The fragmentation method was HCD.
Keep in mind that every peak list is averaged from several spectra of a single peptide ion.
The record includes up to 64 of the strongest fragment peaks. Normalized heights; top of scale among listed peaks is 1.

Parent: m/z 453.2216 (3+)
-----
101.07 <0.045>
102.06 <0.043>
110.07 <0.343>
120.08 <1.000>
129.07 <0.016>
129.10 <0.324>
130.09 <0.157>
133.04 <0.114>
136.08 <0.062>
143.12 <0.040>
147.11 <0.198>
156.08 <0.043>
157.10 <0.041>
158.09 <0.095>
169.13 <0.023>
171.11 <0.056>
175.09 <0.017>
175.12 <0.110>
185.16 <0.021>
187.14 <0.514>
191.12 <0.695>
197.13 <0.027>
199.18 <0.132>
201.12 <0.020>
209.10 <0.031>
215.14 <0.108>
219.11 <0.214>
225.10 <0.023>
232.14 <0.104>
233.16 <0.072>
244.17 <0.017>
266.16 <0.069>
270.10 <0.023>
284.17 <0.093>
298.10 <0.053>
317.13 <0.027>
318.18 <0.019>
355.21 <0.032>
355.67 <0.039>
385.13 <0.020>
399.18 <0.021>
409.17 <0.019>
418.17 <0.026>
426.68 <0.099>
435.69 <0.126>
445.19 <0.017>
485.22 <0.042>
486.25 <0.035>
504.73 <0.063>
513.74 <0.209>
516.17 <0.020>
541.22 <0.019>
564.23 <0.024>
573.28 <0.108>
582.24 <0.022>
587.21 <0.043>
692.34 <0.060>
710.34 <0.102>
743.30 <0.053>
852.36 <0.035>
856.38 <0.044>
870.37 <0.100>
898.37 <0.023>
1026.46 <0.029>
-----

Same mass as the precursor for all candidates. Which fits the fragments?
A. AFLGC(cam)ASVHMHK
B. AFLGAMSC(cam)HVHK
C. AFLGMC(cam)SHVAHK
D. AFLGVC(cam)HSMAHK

Choose D, AFLGVC(cam)HSMAHK.

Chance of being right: 99%
What each peak is:
120.08	imm F
191.12	a2
110.07	imm H
129.10	y1-H2O
219.11	b2
513.74	y9++
147.11	y1
130.09	y1-NH3
435.69	y7++
133.04	imm C(cam)
573.28	y5
710.34	y6
870.37	y7
426.68	y7-H2O++
284.17	y2
266.16	y2-H2O
504.73	y9-H2O++
692.34	y6-H2O
171.11	int(LG)
298.10	int(C(cam)H)
485.22	y8++
157.10	int(GV)
143.12	int(LG-CO)
355.67	y6++
486.25	y4
852.36	y7-H2O
355.21	y3
209.10	int(AH)
1026.46	y9
317.13	int(GVC(cam))
270.10	int(C(cam)H-CO)
225.10	int(HS)
385.13	int(C(cam)HS)
516.17	int(C(cam)HSM)
318.18	int(FLG)